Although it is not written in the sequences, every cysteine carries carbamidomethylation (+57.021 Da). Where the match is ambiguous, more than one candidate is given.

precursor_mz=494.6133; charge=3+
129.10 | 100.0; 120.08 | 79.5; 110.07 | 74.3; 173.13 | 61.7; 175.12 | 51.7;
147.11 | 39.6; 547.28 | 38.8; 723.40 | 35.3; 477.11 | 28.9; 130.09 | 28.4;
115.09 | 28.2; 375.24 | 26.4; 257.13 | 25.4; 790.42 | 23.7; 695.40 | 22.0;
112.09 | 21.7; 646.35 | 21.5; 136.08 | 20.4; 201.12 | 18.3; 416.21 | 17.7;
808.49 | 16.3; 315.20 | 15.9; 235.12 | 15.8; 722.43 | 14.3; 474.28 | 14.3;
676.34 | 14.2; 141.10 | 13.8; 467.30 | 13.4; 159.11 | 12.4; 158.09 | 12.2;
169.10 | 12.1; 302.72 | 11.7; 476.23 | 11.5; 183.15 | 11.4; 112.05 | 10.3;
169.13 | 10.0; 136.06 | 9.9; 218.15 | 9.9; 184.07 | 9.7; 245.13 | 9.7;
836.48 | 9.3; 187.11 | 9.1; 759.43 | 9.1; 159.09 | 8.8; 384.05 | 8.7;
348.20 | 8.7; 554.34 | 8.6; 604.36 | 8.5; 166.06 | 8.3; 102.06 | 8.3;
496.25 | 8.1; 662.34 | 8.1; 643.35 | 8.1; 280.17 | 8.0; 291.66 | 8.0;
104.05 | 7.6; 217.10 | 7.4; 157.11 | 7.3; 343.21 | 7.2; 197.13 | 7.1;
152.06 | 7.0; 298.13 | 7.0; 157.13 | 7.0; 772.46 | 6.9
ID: CVRPPIIVGDISR [0.99]
Elemental formula: C64H112N20O18S; Monoisotopic mass: 1480.8184 Da; Mass error: -0.2 ppm; Bonds covered: 7 of 12; Measured neutral mass: 1480.818 Da; Order not fixed by the main ion series: C1-R3, P5-I6, G9-D10, I11-S12
Fragment matches:
112.09 imm(R-NH3)
157.11 y1-H2O
158.09 y1-NH3
175.12 y1
245.13 y2-NH3
257.13 b4 2+
375.24 y3
416.21 b3
547.28 y5
646.35 y6
695.40 a6
723.40 b6
759.43 y7
808.49 a7
836.48 b7

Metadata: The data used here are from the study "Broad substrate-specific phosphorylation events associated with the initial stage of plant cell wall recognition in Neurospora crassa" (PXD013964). The analysed material came from Neurospora crassa. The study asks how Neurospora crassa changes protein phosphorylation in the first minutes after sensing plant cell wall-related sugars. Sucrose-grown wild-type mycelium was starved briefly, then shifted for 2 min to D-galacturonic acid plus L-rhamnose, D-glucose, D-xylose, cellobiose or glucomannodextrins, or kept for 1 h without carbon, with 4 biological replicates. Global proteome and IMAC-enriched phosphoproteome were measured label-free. Experimental condition: strain: FGSC 2489; genotype: wild type; medium: Vogel's salts, pre-grown on 2% sucrose; treatment: glucomannodextrins; dose: 2 mM; time: 2 minute; extract: IMAC phosphopeptide enrichment. Acquisition was done on Q Exactive.